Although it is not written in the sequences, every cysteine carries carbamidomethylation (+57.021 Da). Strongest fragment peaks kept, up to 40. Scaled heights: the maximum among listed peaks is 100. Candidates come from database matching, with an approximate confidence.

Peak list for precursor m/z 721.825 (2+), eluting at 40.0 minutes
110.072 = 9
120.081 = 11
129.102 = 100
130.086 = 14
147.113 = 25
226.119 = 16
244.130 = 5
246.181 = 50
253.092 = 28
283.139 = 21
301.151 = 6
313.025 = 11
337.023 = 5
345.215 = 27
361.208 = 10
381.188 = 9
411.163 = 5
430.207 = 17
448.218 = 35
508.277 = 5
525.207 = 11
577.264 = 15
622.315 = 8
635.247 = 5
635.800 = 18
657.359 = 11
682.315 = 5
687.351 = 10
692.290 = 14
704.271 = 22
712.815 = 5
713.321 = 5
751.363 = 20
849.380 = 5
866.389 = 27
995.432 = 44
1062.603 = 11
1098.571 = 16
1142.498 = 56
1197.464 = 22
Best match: GDKFEDENFDVK, probability 99%
Modifications: none
Molecular formula: C63H91N15O24
Neutral mass: 1441.635 Da
Stretches of unproven order: G1-D2
Fragment ions:
110.072 = 9 <?>
120.081 = 11 <imm. F>
129.102 = 100 <y(1)-H2O>
130.086 = 14 <y(1)-NH3>
147.113 = 25 <y(1)>
226.119 = 16 <?>
244.130 = 5 <?>
246.181 = 50 <y(2)>
253.092 = 28 <?>
283.139 = 21 <b(3)-H2O>
301.151 = 6 <b(3)>
313.025 = 11 <?>
337.023 = 5 <?>
345.215 = 27 <?>
361.208 = 10 <y(3)>
381.188 = 9 <?>
411.163 = 5 <?>
430.207 = 17 <b(4)-H2O>
448.218 = 35 <b(4)>
508.277 = 5 <y(4)>
525.207 = 11 <?>
577.264 = 15 <b(5)>
622.315 = 8 <y(5)>
635.247 = 5 <?>
635.800 = 18 <y(10)²⁺>
657.359 = 11 <?>
682.315 = 5 <?>
687.351 = 10 <?>
692.290 = 14 <b(6)>
704.271 = 22 <?>
712.815 = 5 <precursor-H2O²⁺>
713.321 = 5 <precursor-NH3²⁺>
751.363 = 20 <y(6)>
849.380 = 5 <?>
866.389 = 27 <y(7)>
995.432 = 44 <y(8)>
1062.603 = 11 <?>
1098.571 = 16 <?>
1142.498 = 56 <y(9)>
1197.464 = 22 <b(10)>
Likely interfering peptide: KDHPFGFVAVPTK (2+), giving b(2) 244.130, y(3) 345.215, b(3) 381.188, y(10) 1062.603, b(10) 1098.571

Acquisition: Source species: Homo sapiens. These are HCD spectra.